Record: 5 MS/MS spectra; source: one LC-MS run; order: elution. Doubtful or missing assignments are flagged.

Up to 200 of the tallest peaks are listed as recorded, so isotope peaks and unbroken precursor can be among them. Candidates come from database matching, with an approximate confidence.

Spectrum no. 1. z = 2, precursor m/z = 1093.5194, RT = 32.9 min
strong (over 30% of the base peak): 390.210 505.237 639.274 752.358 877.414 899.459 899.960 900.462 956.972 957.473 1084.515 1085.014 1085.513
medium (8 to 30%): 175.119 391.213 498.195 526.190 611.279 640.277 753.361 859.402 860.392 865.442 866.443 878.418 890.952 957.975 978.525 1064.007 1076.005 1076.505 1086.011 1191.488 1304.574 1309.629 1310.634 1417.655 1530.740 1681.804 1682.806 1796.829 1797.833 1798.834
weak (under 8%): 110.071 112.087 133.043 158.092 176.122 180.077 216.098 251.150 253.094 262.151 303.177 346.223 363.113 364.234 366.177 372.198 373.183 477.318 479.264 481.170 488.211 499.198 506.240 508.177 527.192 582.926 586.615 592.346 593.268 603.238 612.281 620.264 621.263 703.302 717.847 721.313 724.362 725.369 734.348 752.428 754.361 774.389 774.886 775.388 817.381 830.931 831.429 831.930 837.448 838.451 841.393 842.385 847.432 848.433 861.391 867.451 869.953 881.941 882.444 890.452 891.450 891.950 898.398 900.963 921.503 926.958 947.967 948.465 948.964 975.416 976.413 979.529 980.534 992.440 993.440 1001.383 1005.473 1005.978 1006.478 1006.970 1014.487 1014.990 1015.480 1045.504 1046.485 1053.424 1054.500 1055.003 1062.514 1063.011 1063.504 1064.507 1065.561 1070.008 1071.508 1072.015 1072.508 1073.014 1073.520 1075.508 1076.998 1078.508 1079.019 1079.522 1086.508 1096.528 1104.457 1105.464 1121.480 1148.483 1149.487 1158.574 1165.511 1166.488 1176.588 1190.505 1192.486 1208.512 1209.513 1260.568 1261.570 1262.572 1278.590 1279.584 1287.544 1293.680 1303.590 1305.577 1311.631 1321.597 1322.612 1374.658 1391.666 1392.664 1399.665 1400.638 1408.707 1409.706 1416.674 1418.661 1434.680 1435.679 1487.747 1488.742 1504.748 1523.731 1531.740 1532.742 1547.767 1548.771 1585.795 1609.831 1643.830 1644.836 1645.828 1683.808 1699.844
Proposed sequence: SADDHLLLLSEDTRDDSQR
Estimated confidence: very strong, 99%
Other possibilities: none
Chemical formula: C88H144N28O37; Explained intensity: 85%; Backbone bonds with an ion: 16 of 18; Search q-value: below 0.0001
Peaks accounted for: 110.071 = imm H, 112.087 = imm R-NH3, 158.092 = y1-NH3, 175.119 = y1, 176.122 = y1 M+1, 216.098 = internal SQ, 251.150 = internal HL, 253.094 = internal DH, 303.177 = y2, 364.234 = internal HLL, 366.177 = internal DHL, 372.198 = y3-H2O, 373.183 = y3-NH3, 390.210 = y3, 391.213 = y3 M+1, 477.318 = internal HLLL, 479.264 = internal DHLL, 488.211 = y4-NH3, 498.195 = a5, 499.198 = a5 M+1, 505.237 = y4, 506.240 = y4 M+1, 508.177 = b5-H2O, 526.190 = b5, 527.192 = b5 M+1, 603.238 = y5-NH3, 611.279 = a6, 612.281 = a6 M+1, 620.264 = y5, 621.263 = y5 M+1, 639.274 = b6, 640.277 = b6 M+1, 717.847 = y12²⁺, 724.362 = a7, 725.369 = a7 M+1, 734.348 = b7-H2O, 752.358 = b7, 753.361 = b7 M+1, 754.361 = b7 M+2, 774.389 = y13²⁺, 774.886 = y13²⁺ M+1, 775.388 = y13²⁺ M+2, 830.931 = y14²⁺, 831.429 = y14²⁺ M+1, 831.930 = y14²⁺ M+2, 837.448 = a8, 838.451 = a8 M+1, 847.432 = b8-H2O, 848.433 = b8-H2O M+1, 859.402 = y7-H2O, 860.392 = y7-NH3, 861.391 = y7-NH3 M+1, 865.442 = b8, 866.443 = b8 M+1, 867.451 = b8 M+2, 877.414 = y7, 878.418 = y7 M+1, 890.452 = y15-H2O²⁺, 890.952 = y15-NH3²⁺, 891.450 = y15-NH3²⁺ M+1, 891.950 = y15-NH3²⁺ M+2, 899.459 = y15²⁺, 899.960 = y15²⁺ M+1, 900.462 = y15²⁺ M+2, 900.963 = y15²⁺ M+3, 947.967 = y16-H2O²⁺, 948.465 = y16-NH3²⁺, 948.964 = y16-NH3²⁺ M+1, 956.972 = y16²⁺, 957.473 = y16²⁺ M+1, 957.975 = y16²⁺ M+2, 975.416 = y8-NH3, 976.413 = y8-NH3 M+1, 978.525 = b9, 979.529 = b9 M+1, 980.534 = b9 M+2, 992.440 = y8, 993.440 = y8 M+1, 1005.473 = y17-H2O²⁺, 1005.978 = y17-NH3²⁺, 1006.478 = y17-NH3²⁺ M+1, 1014.487 = y17²⁺, 1014.990 = y17²⁺ M+1, 1065.561 = b10, 1084.515 = parent-H2O²⁺, 1085.014 = parent-H2O²⁺ M+1, 1085.513 = parent-H2O²⁺ M+2, 1086.011 = parent-H2O²⁺ M+3, 1104.457 = y9-NH3, 1105.464 = y9-NH3 M+1, 1121.480 = y9, 1176.588 = b11-H2O, 1190.505 = y10-H2O, 1191.488 = y10-NH3, 1192.486 = y10-NH3 M+1, 1208.512 = y10, 1209.513 = y10 M+1, 1303.590 = y11-H2O, 1304.574 = y11-NH3, 1305.577 = y11-NH3 M+1, 1309.629 = b12, 1310.634 = b12 M+1, 1311.631 = b12 M+2, 1321.597 = y11, 1392.664 = b13-H2O, 1416.674 = y12-H2O, 1417.655 = y12-NH3, 1418.661 = y12-NH3 M+1, 1434.680 = y12, 1435.679 = y12 M+1, 1530.740 = y13-NH3, 1531.740 = y13-NH3 M+1, 1532.742 = y13-NH3 M+2, 1547.767 = y13, 1548.771 = y13 M+1, 1643.830 = y14-NH3, 1644.836 = y14-NH3 M+1, 1645.828 = y14-NH3 M+2, 1681.804 = b15, 1682.806 = b15 M+1, 1683.808 = b15 M+2, 1796.829 = b16, 1797.833 = b16 M+1, 1798.834 = b16 M+2

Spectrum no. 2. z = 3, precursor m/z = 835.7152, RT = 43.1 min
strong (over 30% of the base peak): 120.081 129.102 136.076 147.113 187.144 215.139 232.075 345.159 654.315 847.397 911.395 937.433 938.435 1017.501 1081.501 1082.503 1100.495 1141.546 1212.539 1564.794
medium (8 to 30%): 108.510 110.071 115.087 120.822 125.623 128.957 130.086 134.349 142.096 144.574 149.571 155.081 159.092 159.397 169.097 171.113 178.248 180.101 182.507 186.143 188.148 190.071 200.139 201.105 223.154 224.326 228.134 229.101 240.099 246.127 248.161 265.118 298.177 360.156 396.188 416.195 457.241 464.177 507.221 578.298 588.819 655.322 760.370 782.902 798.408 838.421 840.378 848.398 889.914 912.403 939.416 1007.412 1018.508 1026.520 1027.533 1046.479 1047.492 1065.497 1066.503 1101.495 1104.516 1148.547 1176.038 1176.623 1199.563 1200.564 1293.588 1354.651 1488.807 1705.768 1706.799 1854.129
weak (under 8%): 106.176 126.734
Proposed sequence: AKEQFEQFGPMMGLSNM(+15.99)GDMIK
Estimated confidence: weak, 55%
Other possibilities: AKEQFEQFGPMMGLSNMGDM(+15.99)IK (very weak, 35%)
Peaks accounted for, taking the likeliest candidate: 120.081 = imm F, 129.102 = y1-H2O, 130.086 = y1-NH3, 147.113 = y1, 200.139 = b2, 457.241 = b4, 760.370 = y7-CH4SO, 847.397 = y8-CH4SO, 848.398 = y8-CH4SO M+1, 911.395 = y8, 912.403 = y8 M+1, 1017.501 = y10-CH4SO, 1018.508 = y10-CH4SO M+1, 1065.497 = b9, 1066.503 = b9 M+1, 1081.501 = y10, 1082.503 = y10 M+1, 1148.547 = y11-CH4SO, 1212.539 = y11, 1293.588 = b11
Likely interfering peptide: AC(+57.02)IAVGTQPDFFVYPGEPHNMR [z=3] - 232.075 = b2, 345.159 = b3, 416.195 = b4, 654.315 = y5, 840.378 = y7, 937.433 = y8, 1100.495 = y9, 1199.563 = y10, 1705.768 = y14

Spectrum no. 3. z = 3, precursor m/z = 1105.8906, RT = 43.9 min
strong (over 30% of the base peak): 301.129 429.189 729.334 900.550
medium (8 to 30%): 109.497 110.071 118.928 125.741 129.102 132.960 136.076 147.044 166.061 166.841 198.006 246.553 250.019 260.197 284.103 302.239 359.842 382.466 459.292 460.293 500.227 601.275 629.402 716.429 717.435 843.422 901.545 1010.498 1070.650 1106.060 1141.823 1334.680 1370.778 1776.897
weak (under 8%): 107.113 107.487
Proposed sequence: YHQATQIKPDYHEAYNNWGVALSGLAQLK
Estimated confidence: strong, 90%
Other possibilities: none
Chemical formula: C151H223N41O44; Explained intensity: 55%; Backbone bonds with an ion: 10 of 28; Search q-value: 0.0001; From protein: SIR2 family protein (CTM46_03445, A0A2D3LJ49); Position in protein: 430-458
Peaks accounted for: 110.071 = imm H, 129.102 = y1-H2O, 136.076 = imm Y, 260.197 = y2, 301.129 = b2, 429.189 = b3, 459.292 = y4, 500.227 = b4, 601.275 = b5, 629.402 = y6, 716.429 = y7, 717.435 = y7 M+1, 729.334 = b6, 900.550 = y9, 901.545 = y9 M+1

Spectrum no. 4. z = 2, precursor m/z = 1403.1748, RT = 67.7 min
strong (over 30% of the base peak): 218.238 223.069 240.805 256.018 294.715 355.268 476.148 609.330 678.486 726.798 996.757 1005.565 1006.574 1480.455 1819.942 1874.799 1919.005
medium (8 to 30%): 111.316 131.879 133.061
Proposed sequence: QDC(+57.02)EAVWPIENMLDVPISVFTDVK
Estimated confidence: weak, 60%
Other possibilities: none
Peaks accounted for: 476.148 = internal DC(+57.02)EA, 609.330 = y5, 1005.565 = y9, 1006.574 = y9 M+1, 1819.942 = y16

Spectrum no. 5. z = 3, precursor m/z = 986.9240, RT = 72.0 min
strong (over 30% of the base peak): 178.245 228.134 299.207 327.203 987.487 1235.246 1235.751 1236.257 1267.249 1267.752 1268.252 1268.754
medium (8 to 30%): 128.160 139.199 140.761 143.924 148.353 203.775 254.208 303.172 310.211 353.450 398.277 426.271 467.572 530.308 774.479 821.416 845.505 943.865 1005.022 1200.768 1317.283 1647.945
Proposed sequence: GGIVVPVIHTLLLTVLAM(+15.99)SIERWLALK
Estimated confidence: weak, 60%
Other possibilities: none
Peaks accounted for: 228.134 = b3, 299.207 = a4, 310.211 = internal PVI, 327.203 = b4, 398.277 = a5, 426.271 = b5, 1235.246 = y22-CH4SO²⁺, 1235.751 = y22-CH4SO²⁺ M+1, 1236.257 = y22-CH4SO²⁺ M+2, 1267.249 = y22²⁺, 1267.752 = y22²⁺ M+1, 1268.252 = y22²⁺ M+2, 1268.754 = y22²⁺ M+3

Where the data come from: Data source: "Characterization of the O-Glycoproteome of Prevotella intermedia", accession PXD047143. The sample was prepared from Prevotella intermedia ATCC 25611 = DSM 20706. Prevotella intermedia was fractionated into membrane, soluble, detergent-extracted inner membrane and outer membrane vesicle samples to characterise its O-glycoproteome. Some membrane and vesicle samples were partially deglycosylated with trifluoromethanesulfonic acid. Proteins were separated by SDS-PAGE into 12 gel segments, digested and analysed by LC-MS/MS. Peptides were generated by digestion with trypsin. The instrument in this experiment was Orbitrap Fusion Lumos.